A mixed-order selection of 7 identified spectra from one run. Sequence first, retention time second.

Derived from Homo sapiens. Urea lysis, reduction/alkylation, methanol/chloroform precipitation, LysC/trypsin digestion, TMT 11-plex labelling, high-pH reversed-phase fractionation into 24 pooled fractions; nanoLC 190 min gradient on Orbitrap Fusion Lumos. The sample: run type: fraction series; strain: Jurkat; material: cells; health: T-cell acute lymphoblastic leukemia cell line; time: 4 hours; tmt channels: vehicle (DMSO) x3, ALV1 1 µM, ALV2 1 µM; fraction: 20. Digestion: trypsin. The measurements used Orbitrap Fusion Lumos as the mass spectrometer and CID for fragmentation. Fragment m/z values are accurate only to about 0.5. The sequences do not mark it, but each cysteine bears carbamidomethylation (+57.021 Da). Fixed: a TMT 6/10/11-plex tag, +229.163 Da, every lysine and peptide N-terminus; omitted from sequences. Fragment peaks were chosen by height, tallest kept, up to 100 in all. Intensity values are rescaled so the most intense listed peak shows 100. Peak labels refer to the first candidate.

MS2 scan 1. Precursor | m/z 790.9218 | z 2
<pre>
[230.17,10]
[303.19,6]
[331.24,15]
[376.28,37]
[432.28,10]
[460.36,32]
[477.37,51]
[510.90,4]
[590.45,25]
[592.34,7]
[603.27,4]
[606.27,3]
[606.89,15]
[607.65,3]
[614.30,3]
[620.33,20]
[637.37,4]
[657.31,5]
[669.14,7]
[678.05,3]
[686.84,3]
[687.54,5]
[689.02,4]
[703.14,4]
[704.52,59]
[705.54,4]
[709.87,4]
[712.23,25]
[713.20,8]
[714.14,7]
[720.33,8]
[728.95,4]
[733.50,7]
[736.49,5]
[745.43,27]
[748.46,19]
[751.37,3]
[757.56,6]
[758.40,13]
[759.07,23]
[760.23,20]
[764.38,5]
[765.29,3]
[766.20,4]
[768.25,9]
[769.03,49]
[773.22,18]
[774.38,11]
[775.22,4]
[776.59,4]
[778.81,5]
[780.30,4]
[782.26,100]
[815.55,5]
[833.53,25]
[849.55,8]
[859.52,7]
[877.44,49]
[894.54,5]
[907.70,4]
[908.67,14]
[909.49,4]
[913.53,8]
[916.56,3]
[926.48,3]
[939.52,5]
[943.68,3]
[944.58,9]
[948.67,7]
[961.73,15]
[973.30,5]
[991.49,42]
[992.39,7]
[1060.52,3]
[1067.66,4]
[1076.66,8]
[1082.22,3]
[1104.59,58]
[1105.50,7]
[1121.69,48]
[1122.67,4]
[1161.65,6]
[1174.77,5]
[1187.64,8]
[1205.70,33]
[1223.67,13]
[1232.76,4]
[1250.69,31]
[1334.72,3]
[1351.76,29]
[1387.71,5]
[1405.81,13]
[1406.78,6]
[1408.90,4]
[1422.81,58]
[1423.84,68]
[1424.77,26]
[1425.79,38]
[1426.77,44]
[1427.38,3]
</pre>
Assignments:
mz,ion
376.28,y1 +K
477.37,y2 +T
590.45,y3 +I
704.52,y4 +N
833.53,y5 +E
961.73,y6 +Q
1121.69,y7 +C
1250.69,y8 +E
331.24,b1 +T
460.36,b2 +E
620.33,b3 +C
748.46,b4 +Q
877.44,b5 +E
991.49,b6 +N
1104.59,b7 +I
1205.70,b8 +T
687.54,y4-NH3
815.55,y5-H2O
943.68,y6-H2O
944.58,y6-NH3
1232.76,y8-H2O
859.52,b5-H2O
1187.64,b8-H2O
303.19,a1
432.28,a2
592.34,a3
782.26,prec-H2O^2
705.54,y4 M+1
992.39,b6 M+1
1105.50,b7 M+1
1122.67,y7 M+1
Potential peptides:
1. TECQENITK	99%
Recorded at 28.4 min

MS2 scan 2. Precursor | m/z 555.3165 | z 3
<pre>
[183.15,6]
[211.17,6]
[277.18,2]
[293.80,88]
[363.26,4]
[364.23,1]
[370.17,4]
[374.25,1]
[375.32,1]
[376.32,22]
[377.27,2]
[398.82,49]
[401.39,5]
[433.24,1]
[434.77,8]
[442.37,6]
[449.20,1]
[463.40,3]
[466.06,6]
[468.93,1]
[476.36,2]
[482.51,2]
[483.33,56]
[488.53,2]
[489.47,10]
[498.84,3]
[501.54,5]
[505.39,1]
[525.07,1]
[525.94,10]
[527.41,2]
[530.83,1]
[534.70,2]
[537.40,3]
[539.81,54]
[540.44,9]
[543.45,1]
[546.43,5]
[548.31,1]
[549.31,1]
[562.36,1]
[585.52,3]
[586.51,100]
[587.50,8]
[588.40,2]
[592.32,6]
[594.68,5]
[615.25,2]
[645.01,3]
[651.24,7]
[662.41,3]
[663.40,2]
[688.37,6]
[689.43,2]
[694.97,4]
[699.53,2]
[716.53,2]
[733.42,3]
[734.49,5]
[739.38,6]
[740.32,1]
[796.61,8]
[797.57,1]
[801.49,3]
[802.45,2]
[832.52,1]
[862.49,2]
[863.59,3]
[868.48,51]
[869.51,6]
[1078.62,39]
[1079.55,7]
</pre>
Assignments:
mz,ion
376.32,y1 +K
489.47,y2 +I
586.51,y3 +P
293.80,y3^2
699.53,y4 +L
796.61,y5 +P
398.82,y5^2
463.40,y6^2 +E
592.32,b3 +ACM
739.38,b4 +F
868.48,b5 +E
434.77,b5^2
483.33,b6^2 +P
1078.62,b7 +L
539.81,b7^2
645.01,b9^2 +PI
377.27,y1 M+1
587.50,y3 M+1
740.32,b4 M+1
797.57,y5 M+1
869.51,b5 M+1
1079.55,b7 M+1
Potential peptides:
1. ACMFEPLPIK	99%
Recorded at 177.1 min

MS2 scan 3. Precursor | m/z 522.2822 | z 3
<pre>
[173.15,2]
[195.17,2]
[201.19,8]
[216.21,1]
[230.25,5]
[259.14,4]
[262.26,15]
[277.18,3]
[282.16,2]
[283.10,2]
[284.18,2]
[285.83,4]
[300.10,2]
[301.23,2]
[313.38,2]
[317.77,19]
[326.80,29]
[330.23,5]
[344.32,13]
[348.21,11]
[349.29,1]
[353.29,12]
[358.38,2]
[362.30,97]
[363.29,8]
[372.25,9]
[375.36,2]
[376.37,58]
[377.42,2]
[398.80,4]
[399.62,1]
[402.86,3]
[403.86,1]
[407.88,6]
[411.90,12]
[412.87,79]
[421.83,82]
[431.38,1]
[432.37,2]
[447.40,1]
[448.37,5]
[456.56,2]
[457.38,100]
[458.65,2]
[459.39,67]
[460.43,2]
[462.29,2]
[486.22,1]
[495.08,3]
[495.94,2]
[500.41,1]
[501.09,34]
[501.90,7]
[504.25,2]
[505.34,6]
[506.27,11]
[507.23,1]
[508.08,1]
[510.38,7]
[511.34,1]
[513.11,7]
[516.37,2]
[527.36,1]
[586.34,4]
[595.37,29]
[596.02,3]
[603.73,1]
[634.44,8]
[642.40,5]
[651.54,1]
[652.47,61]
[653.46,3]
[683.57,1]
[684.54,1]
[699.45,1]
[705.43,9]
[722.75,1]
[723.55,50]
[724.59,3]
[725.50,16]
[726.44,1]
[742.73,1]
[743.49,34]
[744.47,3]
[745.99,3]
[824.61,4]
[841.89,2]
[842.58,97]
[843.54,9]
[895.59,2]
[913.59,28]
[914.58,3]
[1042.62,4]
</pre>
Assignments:
mz,ion
376.37,y1 +K
262.26,y2^2 +M[Oxidation]
652.47,y3 +E
326.80,y3^2
723.55,y4 +A
362.30,y4^2
411.90,y5^2 +V
642.40,b4
743.49,b5 +T
372.25,b5^2
842.58,b6 +V
421.83,b6^2
913.59,b7 +A
457.38,b7^2
1042.62,b8 +E
595.37,b9^2 +M[Oxidation]
358.38,y1-H2O
634.44,y3-H2O
705.43,y4-H2O
402.86,y5-H2O^2
725.50,b5-H2O
824.61,b6-H2O
412.87,b6-H2O^2
895.59,b7-H2O
448.37,b7-H2O^2
586.34,b9-H2O^2
377.42,y1 M+1
653.46,y3 M+1
724.59,y4 M+1
726.44,b5-H2O M+1
744.47,b5 M+1
843.54,b6 M+1
914.58,b7 M+1
Potential peptides:
1. APEDTVAEM[Oxidation]K	99%
Recorded at 37.3 min

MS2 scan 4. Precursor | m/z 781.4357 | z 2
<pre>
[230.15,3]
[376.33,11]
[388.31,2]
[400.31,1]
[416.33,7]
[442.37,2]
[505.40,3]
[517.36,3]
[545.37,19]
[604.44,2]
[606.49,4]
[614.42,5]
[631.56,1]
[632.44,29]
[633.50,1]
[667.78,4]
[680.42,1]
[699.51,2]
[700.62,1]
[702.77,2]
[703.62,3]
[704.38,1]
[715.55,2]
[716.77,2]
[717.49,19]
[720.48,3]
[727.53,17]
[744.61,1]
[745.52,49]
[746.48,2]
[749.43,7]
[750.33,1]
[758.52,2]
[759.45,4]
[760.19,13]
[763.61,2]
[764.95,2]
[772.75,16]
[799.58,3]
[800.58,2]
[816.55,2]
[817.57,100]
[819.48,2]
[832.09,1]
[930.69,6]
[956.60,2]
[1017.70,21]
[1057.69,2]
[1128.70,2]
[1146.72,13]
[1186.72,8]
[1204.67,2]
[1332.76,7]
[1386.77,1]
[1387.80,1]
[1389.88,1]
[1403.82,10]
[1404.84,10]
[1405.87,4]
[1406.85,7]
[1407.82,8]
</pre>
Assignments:
mz,ion
376.33,y1 +K
505.40,y2 +E
606.49,y3 +T
720.48,y4 +N
817.57,y5 +P
930.69,y6 +I
1017.70,y7 +S
1146.72,y8 +E
416.33,b1 +W
545.37,b2 +E
632.44,b3 +S
745.52,b4 +I
956.60,b6 +PN
1057.69,b7 +T
1186.72,b8 +E
703.62,y4-NH3
799.58,y5-H2O
1128.70,y8-H2O
614.42,b3-H2O
727.53,b4-H2O
388.31,a1
517.36,a2
604.44,a3
717.49,a4
772.75,prec-H2O^2
633.50,b3 M+1
746.48,b4 M+1
Potential peptides:
1. WESIPNTEK	99%
Recorded at 90.5 min

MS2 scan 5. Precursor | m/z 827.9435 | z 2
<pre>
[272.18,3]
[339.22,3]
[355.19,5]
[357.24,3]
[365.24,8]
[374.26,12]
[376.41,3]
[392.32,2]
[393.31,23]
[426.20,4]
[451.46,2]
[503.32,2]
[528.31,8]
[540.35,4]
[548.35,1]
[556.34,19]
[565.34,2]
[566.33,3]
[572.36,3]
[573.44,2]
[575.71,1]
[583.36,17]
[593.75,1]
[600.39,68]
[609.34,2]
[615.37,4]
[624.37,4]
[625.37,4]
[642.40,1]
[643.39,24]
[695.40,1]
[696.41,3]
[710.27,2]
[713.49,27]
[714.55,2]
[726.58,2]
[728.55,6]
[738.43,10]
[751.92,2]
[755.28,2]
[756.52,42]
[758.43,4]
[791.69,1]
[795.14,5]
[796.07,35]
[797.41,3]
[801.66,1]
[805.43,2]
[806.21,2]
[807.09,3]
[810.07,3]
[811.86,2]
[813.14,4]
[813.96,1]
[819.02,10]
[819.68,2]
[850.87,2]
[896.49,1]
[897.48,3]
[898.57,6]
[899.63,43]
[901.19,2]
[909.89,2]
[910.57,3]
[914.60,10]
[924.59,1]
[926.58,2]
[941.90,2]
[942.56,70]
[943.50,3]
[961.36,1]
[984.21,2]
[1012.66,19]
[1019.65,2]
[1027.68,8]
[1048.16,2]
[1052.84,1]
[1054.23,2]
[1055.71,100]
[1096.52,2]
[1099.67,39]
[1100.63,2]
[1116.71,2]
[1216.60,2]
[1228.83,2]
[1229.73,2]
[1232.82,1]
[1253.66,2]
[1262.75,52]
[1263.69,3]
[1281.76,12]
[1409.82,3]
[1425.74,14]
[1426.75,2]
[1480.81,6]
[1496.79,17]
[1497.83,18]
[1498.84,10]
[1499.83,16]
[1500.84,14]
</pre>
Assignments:
mz,ion
374.26,y3 +QAR
503.32,y4 +E
600.39,y5 +P
713.49,y6 +I
899.63,y7 +W
1012.66,y8 +L
1099.67,y9 +S
1262.75,y10 +Y
393.31,b1 +Y
556.34,b2 +Y
643.39,b3 +S
756.52,b4 +L
942.56,b5 +W
1055.71,b6 +I
1281.76,b8 +PE
1409.82,b9 +Q
1480.81,b10 +A
583.36,y5-NH3
696.41,y6-NH3
738.43,b4-H2O
365.24,a1
528.31,a2
615.37,a3
728.55,a4
914.60,a5
1027.68,a6
819.02,prec-H2O^2
714.55,y6 M+1
943.50,b5 M+1
1100.63,y9 M+1
Potential peptides:
1. YYSLWIPEQAR	99%
Recorded at 160.7 min

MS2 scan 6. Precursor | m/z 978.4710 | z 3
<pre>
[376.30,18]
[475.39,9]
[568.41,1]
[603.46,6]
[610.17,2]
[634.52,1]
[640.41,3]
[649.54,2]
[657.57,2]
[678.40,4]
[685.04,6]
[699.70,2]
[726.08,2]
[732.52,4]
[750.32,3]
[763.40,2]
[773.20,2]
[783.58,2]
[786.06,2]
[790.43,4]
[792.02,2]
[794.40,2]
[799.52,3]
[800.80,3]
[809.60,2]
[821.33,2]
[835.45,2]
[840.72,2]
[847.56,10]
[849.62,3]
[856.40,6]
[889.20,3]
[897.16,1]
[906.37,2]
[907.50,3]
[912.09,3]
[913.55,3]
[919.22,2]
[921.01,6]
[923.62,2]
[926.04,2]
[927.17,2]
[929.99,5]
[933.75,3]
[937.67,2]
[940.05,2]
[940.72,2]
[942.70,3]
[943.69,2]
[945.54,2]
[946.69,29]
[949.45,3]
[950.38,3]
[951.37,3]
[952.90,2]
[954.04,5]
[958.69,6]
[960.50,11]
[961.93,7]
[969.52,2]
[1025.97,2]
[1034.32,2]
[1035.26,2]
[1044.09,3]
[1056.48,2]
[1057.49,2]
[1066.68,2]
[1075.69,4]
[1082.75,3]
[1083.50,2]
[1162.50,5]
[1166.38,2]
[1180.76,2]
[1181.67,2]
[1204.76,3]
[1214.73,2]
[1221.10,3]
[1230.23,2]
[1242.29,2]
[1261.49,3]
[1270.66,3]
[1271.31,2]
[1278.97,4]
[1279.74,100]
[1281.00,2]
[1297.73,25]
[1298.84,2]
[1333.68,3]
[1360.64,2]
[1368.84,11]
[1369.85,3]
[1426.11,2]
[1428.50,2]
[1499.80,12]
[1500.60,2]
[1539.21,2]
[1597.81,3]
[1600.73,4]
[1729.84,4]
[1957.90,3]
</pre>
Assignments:
mz,ion
376.30,y1 +K
475.39,y2 +V
603.46,y3 +Q
732.52,y4 +E
847.56,y5 +D
1075.69,y7 +VE
1204.76,y8 +E
1333.68,y9 +E
923.62,b5
1083.50,b6 +C
1297.73,b8 +TI
1368.84,b9 +A
1499.80,b10 +M
750.32,b10^2
1600.73,b11 +T
1729.84,b12 +E
929.99,b13^2 +E
1957.90,b14 +V
1044.09,b15^2 +E
1230.23,b18^2 +DEQ
1279.74,b19^2 +V
921.01,b13-H2O^2
1221.10,b18-H2O^2
1270.66,b19-H2O^2
1298.84,b8 M+1
1369.85,b9 M+1
1500.60,b10 M+1
Potential peptides:
1. LYQECCTIAMTEEVEDEQVK	99%
Recorded at 155.6 min

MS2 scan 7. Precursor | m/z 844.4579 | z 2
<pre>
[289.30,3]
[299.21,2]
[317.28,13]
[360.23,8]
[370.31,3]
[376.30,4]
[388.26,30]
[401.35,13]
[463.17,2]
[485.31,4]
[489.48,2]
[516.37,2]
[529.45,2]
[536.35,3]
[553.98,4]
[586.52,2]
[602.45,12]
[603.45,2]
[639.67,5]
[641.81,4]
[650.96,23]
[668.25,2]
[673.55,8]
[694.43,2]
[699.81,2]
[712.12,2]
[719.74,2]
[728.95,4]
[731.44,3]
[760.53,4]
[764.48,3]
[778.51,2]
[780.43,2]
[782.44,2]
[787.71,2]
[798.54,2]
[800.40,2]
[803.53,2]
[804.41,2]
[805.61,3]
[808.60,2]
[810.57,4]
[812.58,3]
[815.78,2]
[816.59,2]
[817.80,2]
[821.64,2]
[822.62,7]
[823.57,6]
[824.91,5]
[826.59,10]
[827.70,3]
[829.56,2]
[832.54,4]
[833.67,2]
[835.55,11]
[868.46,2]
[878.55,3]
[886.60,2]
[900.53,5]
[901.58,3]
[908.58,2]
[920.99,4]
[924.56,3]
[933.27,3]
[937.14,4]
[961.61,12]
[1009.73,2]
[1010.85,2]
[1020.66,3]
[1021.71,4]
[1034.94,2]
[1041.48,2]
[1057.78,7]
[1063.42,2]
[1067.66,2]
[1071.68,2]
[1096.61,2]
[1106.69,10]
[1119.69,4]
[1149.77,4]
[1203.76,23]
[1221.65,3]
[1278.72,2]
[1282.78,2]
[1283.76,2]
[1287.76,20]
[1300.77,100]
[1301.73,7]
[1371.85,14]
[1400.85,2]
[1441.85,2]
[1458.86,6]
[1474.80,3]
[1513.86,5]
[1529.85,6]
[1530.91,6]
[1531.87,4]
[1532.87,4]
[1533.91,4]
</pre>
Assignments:
mz,ion
401.35,y3 +LLR
516.37,y4 +D
764.48,y6 +FT
878.55,y7 +N
1106.69,y9 +PM
553.98,y9^2
1203.76,y10 +P
602.45,y10^2
1300.77,y11 +P
650.96,y11^2
1371.85,y12 +A
317.28,b1 +S
388.26,b2 +A
485.31,b3 +P
810.57,b6 +PPM
924.56,b7 +N
1071.68,b8 +F
1287.76,b10 +TD
1400.85,b11 +L
1513.86,b12 +L
1283.76,y11-NH3
370.31,b2-H2O
289.30,a1
360.23,a2
835.55,prec-H2O^2
1301.73,y11 M+1
Potential peptides:
1. SAPPPMNFTDLLR	99%
Recorded at 184.0 min